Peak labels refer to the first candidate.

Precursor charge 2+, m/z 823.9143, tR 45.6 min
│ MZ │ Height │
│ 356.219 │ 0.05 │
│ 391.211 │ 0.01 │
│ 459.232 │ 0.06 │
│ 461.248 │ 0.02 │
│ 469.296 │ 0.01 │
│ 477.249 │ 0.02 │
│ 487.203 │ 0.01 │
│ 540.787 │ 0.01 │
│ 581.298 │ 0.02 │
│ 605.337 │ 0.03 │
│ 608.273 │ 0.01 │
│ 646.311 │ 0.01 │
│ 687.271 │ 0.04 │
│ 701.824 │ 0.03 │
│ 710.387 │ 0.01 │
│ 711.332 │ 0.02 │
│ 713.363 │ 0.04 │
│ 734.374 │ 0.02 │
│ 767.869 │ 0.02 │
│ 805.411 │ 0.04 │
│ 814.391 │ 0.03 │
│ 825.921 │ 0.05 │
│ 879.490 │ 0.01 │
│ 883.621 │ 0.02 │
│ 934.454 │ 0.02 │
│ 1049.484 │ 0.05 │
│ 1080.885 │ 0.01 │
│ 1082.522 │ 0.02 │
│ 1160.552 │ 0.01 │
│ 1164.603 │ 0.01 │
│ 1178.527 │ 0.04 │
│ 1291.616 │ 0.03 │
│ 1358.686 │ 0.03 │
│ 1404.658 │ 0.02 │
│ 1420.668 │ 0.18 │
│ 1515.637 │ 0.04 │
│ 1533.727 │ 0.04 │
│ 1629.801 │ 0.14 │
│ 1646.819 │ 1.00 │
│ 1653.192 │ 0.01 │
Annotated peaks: y3 at 477.25; y4 at 605.34; y5 at 734.37; y6 at 805.41; y7 at 934.45; y8 at 1049.48; y9 at 1178.53; y10 at 1291.62; y10²⁺ at 646.31; y11 at 1420.67; y12 at 1533.73; b3 at 356.22; b4 at 469.30; b6 at 713.36; y3-H2O at 459.23; y11-H2O²⁺ at 701.82; precursor at 1646.82; int(EIED) at 487.20
Best candidate: IIEIEDEAEKW[+15.9949]QK
Confidence: tentative
Precursor neutral mass: 1645.814 Da

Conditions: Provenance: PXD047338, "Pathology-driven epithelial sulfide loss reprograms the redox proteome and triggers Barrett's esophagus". Organism(s): Homo sapiens. Sample conditions: material: esophageal biopsy. Proteins were cut into peptides with trypsin. The spectra were recorded on timsTOF Pro 2.